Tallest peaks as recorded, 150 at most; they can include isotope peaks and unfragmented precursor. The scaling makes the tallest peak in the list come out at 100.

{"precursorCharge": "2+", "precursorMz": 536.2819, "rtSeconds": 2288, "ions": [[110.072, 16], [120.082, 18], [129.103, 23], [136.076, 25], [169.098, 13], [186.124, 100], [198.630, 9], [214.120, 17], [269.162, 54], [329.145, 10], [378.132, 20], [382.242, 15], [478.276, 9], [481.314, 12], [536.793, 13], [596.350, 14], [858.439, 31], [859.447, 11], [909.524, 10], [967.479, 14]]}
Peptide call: NVDFDVIHL [firm]
Calculated mass: 1070.5397 Da | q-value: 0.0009 | Observed mass: 1070.549 Da | Order not shown by the fragments: N1-V2, H8-L9
Matched peaks:
110.072  Imm-H
120.082  Imm-F
186.124  a2
214.120  b2
269.162  y2
329.145  b3
378.132  internal DFD
382.242  y3
481.314  y4
596.350  y5
858.439  y7
859.447  y7 isotope

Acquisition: Derived from Desulfofundulus sp. TPOSR. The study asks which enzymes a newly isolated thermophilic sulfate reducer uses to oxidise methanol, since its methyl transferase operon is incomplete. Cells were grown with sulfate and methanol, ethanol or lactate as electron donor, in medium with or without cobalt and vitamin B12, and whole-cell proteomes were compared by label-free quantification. Digestion enzyme: trypsin. Tandem mass spectra were obtained on Orbitrap Exploris 480 by means of HCD fragmentation.